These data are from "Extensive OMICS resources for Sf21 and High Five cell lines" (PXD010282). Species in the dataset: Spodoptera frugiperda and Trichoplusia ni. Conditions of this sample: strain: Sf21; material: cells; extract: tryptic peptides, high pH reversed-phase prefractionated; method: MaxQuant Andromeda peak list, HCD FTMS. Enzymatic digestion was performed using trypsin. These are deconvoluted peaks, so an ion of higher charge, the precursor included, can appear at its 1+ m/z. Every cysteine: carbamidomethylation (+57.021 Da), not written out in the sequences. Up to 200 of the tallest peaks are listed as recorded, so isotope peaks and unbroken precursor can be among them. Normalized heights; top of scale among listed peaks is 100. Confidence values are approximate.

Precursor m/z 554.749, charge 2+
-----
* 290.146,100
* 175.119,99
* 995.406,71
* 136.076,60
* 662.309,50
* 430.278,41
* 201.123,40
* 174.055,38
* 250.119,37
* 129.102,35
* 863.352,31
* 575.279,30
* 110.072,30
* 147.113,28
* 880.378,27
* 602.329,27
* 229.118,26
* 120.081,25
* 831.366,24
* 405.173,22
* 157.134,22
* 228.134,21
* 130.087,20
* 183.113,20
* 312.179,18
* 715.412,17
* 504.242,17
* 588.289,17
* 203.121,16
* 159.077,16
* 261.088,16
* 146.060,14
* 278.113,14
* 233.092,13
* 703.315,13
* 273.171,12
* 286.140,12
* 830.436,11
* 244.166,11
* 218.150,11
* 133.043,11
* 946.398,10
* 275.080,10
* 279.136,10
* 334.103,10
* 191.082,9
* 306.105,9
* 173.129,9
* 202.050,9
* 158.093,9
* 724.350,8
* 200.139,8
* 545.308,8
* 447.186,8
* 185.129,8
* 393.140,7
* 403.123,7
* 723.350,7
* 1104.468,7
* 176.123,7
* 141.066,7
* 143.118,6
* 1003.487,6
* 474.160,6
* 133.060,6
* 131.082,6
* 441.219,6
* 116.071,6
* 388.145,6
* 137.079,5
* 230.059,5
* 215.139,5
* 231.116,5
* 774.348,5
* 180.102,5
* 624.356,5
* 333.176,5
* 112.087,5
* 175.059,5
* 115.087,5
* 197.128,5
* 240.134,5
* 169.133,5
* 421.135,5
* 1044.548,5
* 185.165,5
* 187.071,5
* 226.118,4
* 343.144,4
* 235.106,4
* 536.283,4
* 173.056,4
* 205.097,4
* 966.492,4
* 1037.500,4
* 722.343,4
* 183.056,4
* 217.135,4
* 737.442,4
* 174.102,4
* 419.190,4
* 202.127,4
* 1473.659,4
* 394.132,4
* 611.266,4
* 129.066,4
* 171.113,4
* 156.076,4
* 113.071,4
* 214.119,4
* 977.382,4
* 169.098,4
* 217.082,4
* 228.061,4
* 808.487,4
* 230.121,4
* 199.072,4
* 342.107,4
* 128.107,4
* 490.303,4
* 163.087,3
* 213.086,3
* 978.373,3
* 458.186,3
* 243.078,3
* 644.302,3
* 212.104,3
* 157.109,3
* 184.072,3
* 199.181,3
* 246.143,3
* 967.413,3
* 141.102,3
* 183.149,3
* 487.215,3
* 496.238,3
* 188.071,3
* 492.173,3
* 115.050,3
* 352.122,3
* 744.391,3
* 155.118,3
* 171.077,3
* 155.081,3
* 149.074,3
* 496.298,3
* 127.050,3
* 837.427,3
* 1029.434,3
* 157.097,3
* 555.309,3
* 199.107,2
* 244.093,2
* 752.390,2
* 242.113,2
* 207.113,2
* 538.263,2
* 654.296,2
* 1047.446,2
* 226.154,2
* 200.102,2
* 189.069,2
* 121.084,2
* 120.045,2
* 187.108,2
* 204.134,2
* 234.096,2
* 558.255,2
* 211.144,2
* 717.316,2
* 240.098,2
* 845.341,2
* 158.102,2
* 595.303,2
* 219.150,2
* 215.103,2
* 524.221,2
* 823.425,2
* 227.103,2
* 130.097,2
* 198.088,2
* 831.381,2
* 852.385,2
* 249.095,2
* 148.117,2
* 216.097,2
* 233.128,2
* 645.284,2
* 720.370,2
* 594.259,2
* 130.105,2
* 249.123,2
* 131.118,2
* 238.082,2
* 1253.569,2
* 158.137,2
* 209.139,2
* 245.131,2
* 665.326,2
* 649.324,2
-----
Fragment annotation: {"112.087": "R-NH3 immonium", "157.109": "y1-H2O", "158.093": "y1-NH3", "175.119": "y1", "176.123": "y1 isotope", "201.123": "a2", "202.127": "a2 isotope", "229.118": "b2", "230.121": "b2 isotope", "279.136": "y5-H2O^2", "286.140": "internal AVD", "290.146": "y2", "388.145": "y3-NH3", "403.123": "internal DW[+31.9898]S-H2O", "405.173": "y3", "419.190": "a3", "421.135": "internal DW[+31.9898]S", "447.186": "b3", "487.215": "y4-NH3", "492.173": "internal DW[+31.9898]SA", "504.242": "y4", "558.255": "y5-NH3", "575.279": "y5", "644.302": "y6-H2O", "645.284": "y6-NH3", "662.309": "y6", "863.352": "y7-NH3", "880.378": "y7", "978.373": "y8-NH3", "995.406": "y8"}
Candidate peptides:
  IDW[+31.9898]SAVDDR - 0.90
Modifications: dioxidation on W3
Calculated mass: 1107.4833 Da
Bond coverage: 8 of 8
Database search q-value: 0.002
Precursor neutral mass: 1107.483 Da